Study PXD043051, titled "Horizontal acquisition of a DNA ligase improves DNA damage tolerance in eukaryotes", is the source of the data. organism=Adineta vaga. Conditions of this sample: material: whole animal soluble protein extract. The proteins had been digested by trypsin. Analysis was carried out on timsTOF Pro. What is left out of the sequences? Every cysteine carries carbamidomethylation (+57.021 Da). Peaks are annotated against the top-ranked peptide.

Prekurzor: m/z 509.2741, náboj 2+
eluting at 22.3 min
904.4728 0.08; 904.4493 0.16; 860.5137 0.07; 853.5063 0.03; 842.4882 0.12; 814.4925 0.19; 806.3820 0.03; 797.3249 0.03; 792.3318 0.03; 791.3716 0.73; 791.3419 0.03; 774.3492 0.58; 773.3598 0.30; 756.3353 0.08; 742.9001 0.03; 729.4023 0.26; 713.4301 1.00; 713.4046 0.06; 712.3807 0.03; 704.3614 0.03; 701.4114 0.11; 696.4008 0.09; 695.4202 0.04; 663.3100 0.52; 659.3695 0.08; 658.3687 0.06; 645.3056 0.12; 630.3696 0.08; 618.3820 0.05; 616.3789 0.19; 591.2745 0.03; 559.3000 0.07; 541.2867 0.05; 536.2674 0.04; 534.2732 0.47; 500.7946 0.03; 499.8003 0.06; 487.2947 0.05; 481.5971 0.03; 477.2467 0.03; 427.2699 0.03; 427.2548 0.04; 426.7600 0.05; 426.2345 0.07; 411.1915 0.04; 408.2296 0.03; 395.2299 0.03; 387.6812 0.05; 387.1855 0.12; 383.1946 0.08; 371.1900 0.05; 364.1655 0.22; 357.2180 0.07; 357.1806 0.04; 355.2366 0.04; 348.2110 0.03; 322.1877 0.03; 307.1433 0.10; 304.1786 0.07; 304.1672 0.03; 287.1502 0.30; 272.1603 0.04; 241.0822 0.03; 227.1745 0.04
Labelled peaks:
  307.14 y2 +CK
  364.17 y3 +G
  477.25 y4 +L
  534.27 y5 +G
  663.31 y6 +E
  791.37 y7 +Q
  904.45 y8 +I
  227.17 b2 +II
  355.24 b3 +Q
  645.31 y6-H2O
  773.36 y7-H2O
  774.35 y7-NH3
  387.19 y7-H2O 2+
  387.68 y7-NH3 2+
  371.19 internal IQE
Matches:
#1 IIQEGLGCK	65%
#2 LIQEGIGCK	35%
Precursor neutral mass: 1016.534 Da
Probably mixed in: FRPGTVALR (2+, m/z 508.80): b2 304.18, b5 559.30, y6 616.38, b6 658.37, y7 713.43, b7 729.40, b8 842.49